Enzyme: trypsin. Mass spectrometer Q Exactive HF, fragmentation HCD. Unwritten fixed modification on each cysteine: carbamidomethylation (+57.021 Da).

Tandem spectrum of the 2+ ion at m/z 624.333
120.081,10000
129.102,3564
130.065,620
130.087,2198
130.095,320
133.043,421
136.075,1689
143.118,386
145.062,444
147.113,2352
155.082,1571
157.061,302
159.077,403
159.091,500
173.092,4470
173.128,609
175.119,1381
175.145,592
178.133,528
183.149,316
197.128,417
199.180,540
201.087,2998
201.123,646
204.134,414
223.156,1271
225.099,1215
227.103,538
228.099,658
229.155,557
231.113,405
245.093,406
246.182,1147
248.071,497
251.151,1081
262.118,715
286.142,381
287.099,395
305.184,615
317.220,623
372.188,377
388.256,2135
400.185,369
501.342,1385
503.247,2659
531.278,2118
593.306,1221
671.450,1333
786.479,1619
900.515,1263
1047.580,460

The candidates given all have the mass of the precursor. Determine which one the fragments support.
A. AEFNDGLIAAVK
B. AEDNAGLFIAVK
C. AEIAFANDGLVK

Pick A, AEFNDGLIAAVK.

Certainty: very strong
Annotated peaks: 120.08: imm. F, 129.10: y1-H2O, 130.09: y1-NH3, 147.11: y1, 173.09: a2, 201.09: b2, 229.16: y2-NH3, 246.18: y2, 262.12: int(FN), 286.14: int(DGL), 287.10: int(NDG), 317.22: y3, 388.26: y4, 400.19: int(NDGL), 501.34: y5, 671.45: y7, 786.48: y8, 900.52: y9, 1047.58: y10